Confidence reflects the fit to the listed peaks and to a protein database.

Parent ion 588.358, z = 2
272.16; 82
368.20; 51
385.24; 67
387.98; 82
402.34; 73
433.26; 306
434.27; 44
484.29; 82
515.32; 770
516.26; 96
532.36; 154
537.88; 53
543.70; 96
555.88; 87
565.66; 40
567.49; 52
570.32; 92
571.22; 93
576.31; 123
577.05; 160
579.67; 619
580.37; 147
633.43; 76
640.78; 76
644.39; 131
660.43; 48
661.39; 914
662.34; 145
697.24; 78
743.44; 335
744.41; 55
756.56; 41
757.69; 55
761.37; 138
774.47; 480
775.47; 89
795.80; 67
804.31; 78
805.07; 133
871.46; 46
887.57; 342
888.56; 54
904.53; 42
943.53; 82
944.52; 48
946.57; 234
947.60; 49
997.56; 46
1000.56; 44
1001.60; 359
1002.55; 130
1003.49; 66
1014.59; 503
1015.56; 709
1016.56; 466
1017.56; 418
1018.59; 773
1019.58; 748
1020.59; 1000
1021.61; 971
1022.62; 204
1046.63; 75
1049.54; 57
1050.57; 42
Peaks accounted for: none made
Possible sequences: unidentified
Observed mass: 1174.701 Da

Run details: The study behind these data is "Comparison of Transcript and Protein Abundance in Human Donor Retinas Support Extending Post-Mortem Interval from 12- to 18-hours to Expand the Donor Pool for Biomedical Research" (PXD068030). Taxonomy: Homo sapiens. The sample: material: retina (macular punch inferior to fovea); mixed in multiplex: post-mortem interval 12 h and 18 h, 7 donors; fraction: high pH fraction 21% acetonitrile. Protease used: trypsin. The instrument was Orbitrap Eclipse, and the fragmentation method was CID. MS2 resolution: low (0.5 m/z tolerance).